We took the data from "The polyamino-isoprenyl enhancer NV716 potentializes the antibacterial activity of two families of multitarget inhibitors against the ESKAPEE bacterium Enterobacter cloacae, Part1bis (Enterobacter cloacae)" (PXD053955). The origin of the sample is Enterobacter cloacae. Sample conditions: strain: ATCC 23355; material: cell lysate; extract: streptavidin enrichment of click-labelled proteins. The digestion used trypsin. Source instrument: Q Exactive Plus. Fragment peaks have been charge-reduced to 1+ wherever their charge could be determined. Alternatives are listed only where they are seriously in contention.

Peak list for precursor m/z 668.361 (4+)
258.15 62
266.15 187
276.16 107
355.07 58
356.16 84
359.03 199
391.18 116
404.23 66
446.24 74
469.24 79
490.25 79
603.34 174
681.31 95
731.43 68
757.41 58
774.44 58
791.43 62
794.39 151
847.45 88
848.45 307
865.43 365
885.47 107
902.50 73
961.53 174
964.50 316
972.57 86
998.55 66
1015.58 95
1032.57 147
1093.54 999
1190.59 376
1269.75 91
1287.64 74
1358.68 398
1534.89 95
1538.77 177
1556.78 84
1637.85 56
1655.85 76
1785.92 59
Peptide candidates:
#1 TGNRHDLAVEPPAPTVLQK[Carbamyl]LVDEK [0.90]
Elemental formula: C116H192N34O38
Monoisotopic mass: 2669.4137 Da
Identified fragments:
258.15 62 y(2)-H2O
266.15 187 internal-PPA
276.16 107 y(2)
355.07 58 ?
356.16 84 ?
359.03 199 ?
391.18 116 y(3)
404.23 66 ?
446.24 74 ?
469.24 79 ?
490.25 79 y(4)
603.34 174 y(5)
681.31 95 b(6)
731.43 68 ?
757.41 58 y(6)-NH3
774.44 58 y(6)
791.43 62 ?
794.39 151 b(7)
847.45 88 ?
848.45 307 ?
865.43 365 b(8)
885.47 107 y(7)-NH3
902.50 73 y(7)
961.53 174 ?
964.50 316 b(9)
972.57 86 ?
998.55 66 y(8)-NH3
1015.58 95 y(8)
1032.57 147 ?
1093.54 999 b(10)
1190.59 376 b(11)
1269.75 91 ?
1287.64 74 b(12)
1358.68 398 b(13)
1534.89 95 ?
1538.77 177 b(15)-H2O
1556.78 84 b(15)
1637.85 56 b(16)-H2O
1655.85 76 b(16)
1785.92 59 ?